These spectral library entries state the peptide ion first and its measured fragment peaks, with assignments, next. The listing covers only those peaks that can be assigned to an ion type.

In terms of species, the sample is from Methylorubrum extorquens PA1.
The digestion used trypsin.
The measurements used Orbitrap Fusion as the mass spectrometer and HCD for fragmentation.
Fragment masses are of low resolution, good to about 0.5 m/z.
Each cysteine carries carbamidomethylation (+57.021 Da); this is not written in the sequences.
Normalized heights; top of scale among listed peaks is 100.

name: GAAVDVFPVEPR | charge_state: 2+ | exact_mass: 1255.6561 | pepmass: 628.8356
120.17[47%] F immonium
129.18[25%] b2
157.14[7%] y1-H2O
175.08[23%] y1
200.15[66%] b3
254.26[6%] y2-H2O
271.11[11%] a4
272.17[53%] y2
299.15[18%] b4
372.96[12%] y6++
396.18[17%] b5-H2O
414.06[24%] b5
415.23[6%] b5 13C
513.32[16%] b6
514.20[6%] b6 13C
597.36[100%] y5
598.38[23%] y5 13C
744.54[66%] y6
745.53[20%] y6 13C
843.68[50%] y7
958.55[75%] y8
959.58[16%] y8 13C
1057.48[7%] y9
Probability correct: 99%

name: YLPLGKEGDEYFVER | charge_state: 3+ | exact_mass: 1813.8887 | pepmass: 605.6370
120.12[5%] F immonium
136.06[44%] Y immonium
157.09[5%] y1-H2O
175.14[7%] y1
249.06[58%] a2
277.22[12%] b2
304.09[6%] y2
374.11[6%] b3
403.16[9%] y3
481.45[8%] y12+++
513.71[77%] y13+++
533.21[13%] y4-NH3
550.30[7%] y4
551.54[10%] y14+++ or b10++
633.49[9%] b11++
654.45[9%] b6-H2O
665.24[49%] y11++
721.52[27%] y12++
770.21[100%] y13++
842.50[7%] y6
1014.48[6%] y8
1143.61[16%] y9
1328.60[9%] y11
Probability correct: 99%

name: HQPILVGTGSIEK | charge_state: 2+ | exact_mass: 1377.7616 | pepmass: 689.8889
129.21[3%] y1-H2O
147.17[6%] y1
238.28[3%] a2
248.08[13%] b2-H2O
249.14[47%] b2-NH3
266.07[66%] b2
276.14[3%] y2
589.34[5%] b5
612.50[22%] y12-H2O++
634.56[3%] y6
681.08[10%] precursor-H2O++
745.58[5%] b7
772.43[3%] y8-H2O
790.53[10%] y8
1016.65[4%] y10
1095.74[5%] y11-H2O
1103.66[5%] b11
1113.68[100%] y11
1114.64[45%] y11 13C
1232.69[2%] b12
Probability correct: 99%

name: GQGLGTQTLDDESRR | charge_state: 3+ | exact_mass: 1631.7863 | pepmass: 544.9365
169.06[11%] b2-NH3
175.15[6%] y1
186.15[13%] b2
243.03[7%] b3
547.33[5%] y4
610.95[12%] y10++
639.41[47%] y11++
662.43[3%] y5
686.84[3%] y12-H2O++
695.99[12%] y12++
724.56[100%] y13++
Probability correct: 99%

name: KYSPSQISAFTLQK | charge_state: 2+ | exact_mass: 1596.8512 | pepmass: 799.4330
120.08[10%] F immonium
129.21[100%] y1-H2O
136.17[29%] Y immonium
147.12[28%] y1
257.23[23%] y2-H2O
258.13[49%] y2-NH3
275.02[28%] y2 or b2-NH3
292.11[24%] b2
379.24[34%] b3
388.24[12%] y3
458.28[15%] b4-H2O
610.56[29%] y11++
636.50[22%] y5
674.36[17%] b6-NH3
707.46[15%] y6
790.79[39%] precursor-H2O++
794.60[45%] y7
795.44[16%] y7 13C
1210.53[10%] b11
1219.74[73%] y11
1306.85[29%] y12
1323.91[17%] b12
Probability correct: 99%